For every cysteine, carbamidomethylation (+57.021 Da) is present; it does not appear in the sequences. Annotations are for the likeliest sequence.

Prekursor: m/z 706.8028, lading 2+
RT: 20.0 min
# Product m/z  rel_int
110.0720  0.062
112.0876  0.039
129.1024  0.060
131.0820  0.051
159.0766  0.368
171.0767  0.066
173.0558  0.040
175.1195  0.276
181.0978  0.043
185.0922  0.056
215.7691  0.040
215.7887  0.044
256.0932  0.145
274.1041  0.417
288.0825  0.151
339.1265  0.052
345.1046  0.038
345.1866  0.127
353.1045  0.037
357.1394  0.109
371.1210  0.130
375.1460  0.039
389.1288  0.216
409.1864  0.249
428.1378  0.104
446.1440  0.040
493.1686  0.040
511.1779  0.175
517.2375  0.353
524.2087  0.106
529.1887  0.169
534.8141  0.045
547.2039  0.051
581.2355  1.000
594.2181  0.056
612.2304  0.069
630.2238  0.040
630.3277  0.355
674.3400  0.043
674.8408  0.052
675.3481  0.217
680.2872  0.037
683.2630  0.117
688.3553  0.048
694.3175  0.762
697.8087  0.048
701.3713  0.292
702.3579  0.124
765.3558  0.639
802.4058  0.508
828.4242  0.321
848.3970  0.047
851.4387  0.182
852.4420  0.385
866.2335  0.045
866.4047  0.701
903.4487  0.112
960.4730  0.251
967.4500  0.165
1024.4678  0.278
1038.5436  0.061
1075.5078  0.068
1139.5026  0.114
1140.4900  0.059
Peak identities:
mz,ion
175.1195,y1 +R
409.1864,y3 +M[+15.9949]S
524.2087,y4 +D
581.2355,y5 +G
694.3175,y6 +L
765.3558,y7 +A
866.4047,y8 +T
967.4500,y9 +T
1024.4678,y10 +G
1139.5026,y11 +D
159.0766,b2 +TG
274.1041,b3 +D
389.1288,b4 +D
446.1440,b5 +G
547.2039,b6 +T
345.1866,y3-CH4SO
517.2375,y5-CH4SO
802.4058,y8-CH4SO
848.3970,y8-H2O
903.4487,y9-CH4SO
960.4730,y10-CH4SO
1075.5078,y11-CH4SO
256.0932,b3-H2O
371.1210,b4-H2O
428.1378,b5-H2O
529.1887,b6-H2O
131.0820,a2
173.0558,internal GD
288.0825,internal GDD
345.1046,internal GDDG
112.0876,immonium R-NH3
Rank 1: TGDDGTTALGDM[+15.9949]SR
How sure: very strong, 99%
Not ruled out: none close
Calculated mass: 1411.5885 Da
Mass error: +1.8 ppm
Explained intensity: 69%
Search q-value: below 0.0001
Observed mass: 1411.591 Da
Residues whose order the peaks leave open: T1-G2, M12-S13

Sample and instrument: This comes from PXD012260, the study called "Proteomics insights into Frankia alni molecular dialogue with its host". The material is from Frankia alni ACN14a. Recorded for this sample: strain: ACN14a. The enzyme used for digestion was trypsin. Analysis was carried out on Q Exactive.